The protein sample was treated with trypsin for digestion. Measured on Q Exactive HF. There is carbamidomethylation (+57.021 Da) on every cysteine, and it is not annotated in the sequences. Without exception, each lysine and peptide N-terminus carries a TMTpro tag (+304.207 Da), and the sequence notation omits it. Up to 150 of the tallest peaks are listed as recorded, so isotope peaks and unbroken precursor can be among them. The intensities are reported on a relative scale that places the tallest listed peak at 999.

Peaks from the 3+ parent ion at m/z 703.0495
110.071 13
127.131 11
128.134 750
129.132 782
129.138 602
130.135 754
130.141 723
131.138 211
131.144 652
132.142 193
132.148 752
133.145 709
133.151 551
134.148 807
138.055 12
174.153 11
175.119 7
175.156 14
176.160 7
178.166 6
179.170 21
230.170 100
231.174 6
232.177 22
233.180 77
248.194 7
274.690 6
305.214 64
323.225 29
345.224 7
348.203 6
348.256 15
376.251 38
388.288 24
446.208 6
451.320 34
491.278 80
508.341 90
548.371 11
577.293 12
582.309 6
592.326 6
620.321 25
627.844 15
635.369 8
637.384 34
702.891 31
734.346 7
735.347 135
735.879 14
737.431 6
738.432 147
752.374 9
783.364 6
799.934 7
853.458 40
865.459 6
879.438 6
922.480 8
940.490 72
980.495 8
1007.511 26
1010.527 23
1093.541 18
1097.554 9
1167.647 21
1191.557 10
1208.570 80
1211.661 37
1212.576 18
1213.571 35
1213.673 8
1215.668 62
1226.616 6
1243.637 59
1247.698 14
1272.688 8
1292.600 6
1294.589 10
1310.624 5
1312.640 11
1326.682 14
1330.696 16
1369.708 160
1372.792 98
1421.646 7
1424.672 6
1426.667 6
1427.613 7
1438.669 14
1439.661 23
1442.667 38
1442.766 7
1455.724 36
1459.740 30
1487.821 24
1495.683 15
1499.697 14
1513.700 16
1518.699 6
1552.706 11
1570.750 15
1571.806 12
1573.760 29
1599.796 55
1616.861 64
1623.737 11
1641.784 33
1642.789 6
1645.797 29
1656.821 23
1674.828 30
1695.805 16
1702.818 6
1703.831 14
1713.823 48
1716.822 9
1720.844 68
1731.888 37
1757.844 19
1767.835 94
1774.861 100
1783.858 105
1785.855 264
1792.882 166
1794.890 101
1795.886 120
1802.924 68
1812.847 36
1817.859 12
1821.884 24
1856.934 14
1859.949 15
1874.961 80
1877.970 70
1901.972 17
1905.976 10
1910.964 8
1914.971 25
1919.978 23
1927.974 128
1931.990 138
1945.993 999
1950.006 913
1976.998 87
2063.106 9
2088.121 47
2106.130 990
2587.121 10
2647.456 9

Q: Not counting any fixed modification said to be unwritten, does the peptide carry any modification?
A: Modifications to report: none.

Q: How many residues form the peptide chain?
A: Residues: 11.

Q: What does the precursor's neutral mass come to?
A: 2106.127 Da. Working: subtract the proton mass 1.00728 from the m/z, then multiply by 3.

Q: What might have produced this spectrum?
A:
  ADEDKSDTEGK (secure)

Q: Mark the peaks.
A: 127.13 tag reporter, 128.13 tag reporter, 129.13 tag reporter, 129.14 tag reporter, 130.14 tag reporter, 130.14 tag reporter, 131.14 tag reporter, 131.14 tag reporter, 132.14 tag reporter, 132.15 tag reporter, 133.15 tag reporter, 133.15 tag reporter, 134.15 tag reporter, 305.21 tag ion, 348.26 a1, 376.25 b1, 451.32 y1, 491.28 b2, 508.34 y2, 592.33 a3, 620.32 b3, 627.84 b6^2, 637.38 y3, 735.35 b4, 735.88 b8^2, 738.43 y4, 799.93 y9-H2O^2, 853.46 y5, 922.48 y6-H2O, 940.49 y6, 1167.65 b5, 1369.71 b7, 1372.79 y7, 1487.82 y8, 1571.81 a9, 1599.80 b9, 1616.86 y9, 1656.82 b10, 1731.89 y10

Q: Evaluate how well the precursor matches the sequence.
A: Compared with the calculated m/z (703.0494), the error amounts to +0.2 ppm.

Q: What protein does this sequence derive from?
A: Transcription elongation factor A like 5 (Tceal5, M0RDJ7), residues 65 to 75.